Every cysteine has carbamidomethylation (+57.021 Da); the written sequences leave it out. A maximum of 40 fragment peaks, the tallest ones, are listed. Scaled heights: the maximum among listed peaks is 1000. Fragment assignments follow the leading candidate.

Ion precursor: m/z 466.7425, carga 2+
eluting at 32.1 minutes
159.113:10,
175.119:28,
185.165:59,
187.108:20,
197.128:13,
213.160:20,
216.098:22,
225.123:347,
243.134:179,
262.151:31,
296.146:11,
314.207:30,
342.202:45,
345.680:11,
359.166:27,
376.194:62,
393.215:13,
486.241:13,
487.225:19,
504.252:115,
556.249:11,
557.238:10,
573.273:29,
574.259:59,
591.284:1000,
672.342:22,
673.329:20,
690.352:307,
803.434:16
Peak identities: 159.113 [int VS-CO], 175.119 [y1], 185.165 [int LV-CO], 187.108 [int VS], 213.160 [int LV], 216.098 [int SQ], 225.123 [b2-H2O], 243.134 [b2], 262.151 [y2], 296.146 [y5^2+], 314.207 [a3], 342.202 [b3], 345.680 [y6^2+], 359.166 [y3-NH3], 376.194 [y3], 393.215 [y7-H2O^2+], 486.241 [y4-H2O], 487.225 [y4-NH3], 504.252 [y4], 573.273 [y5-H2O], 574.259 [y5-NH3], 591.284 [y5], 672.342 [y6-H2O], 673.329 [y6-NH3], 690.352 [y6], 803.434 [y7]
Suggested sequence: [+42.0106]-SLVSQNSR
Conf.: 99%
Mods: acetylation on the N-terminus; Elemental formula: C37H65N13O15; Monoisotopic mass: 931.4723 Da; Precursor mass error: -2.0 ppm; Share of listed intensity explained: 99%; Source protein: Melanoma-associated antigen E1 (MAGEE1, Q9HCI5); Residues: 2-9; Organism: Homo sapiens; Residues whose order the peaks leave open: none

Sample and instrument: Sample from Homo sapiens. Protease used: trypsin. The technique used to fragment the peptides was HCD.